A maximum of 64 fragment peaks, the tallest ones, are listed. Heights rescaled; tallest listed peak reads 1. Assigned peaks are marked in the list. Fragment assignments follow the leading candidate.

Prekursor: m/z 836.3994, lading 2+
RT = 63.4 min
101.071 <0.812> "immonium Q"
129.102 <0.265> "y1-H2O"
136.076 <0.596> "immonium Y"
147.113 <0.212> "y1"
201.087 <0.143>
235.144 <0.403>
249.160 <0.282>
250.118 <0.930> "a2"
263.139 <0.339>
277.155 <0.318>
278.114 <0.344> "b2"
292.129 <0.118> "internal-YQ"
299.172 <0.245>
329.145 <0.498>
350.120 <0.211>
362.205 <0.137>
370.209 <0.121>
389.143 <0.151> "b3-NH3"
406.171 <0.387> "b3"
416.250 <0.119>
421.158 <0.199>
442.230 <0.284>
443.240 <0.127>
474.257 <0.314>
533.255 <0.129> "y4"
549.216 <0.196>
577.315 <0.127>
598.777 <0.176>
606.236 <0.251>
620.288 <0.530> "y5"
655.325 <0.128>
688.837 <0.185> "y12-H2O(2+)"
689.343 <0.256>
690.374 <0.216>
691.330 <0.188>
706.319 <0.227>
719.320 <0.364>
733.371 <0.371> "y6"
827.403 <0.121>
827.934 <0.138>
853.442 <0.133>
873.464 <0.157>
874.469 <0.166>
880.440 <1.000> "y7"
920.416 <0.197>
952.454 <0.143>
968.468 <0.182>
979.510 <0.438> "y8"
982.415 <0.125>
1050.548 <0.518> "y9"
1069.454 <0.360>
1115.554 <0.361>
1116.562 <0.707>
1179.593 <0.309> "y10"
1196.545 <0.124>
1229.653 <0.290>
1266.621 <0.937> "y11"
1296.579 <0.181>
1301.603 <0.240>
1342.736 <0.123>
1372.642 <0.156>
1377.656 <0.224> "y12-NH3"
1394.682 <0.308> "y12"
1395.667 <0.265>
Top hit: NYQSEAVFLSEEQK - 0.99
Modifications: none | Elemental formula: C73H110N18O27 | Bond coverage: 10 of 13 | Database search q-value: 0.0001 | Neutral mass: 1670.784 Da | Order not fixed by the main ion series: N1-Y2, E11-Q13
Probably mixed in: AEQLINQALTNPETK [z=2] - 201.087 is b2 | 329.145 is b3 | 442.230 is b4 | 474.257 is y4 | 689.343 is y6 | 873.464 is y8

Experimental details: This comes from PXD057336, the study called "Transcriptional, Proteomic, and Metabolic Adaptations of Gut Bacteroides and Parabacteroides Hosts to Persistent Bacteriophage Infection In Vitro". Cleavage enzyme: trypsin. Fragmentation by HCD; spectra measured on Orbitrap Exploris 480.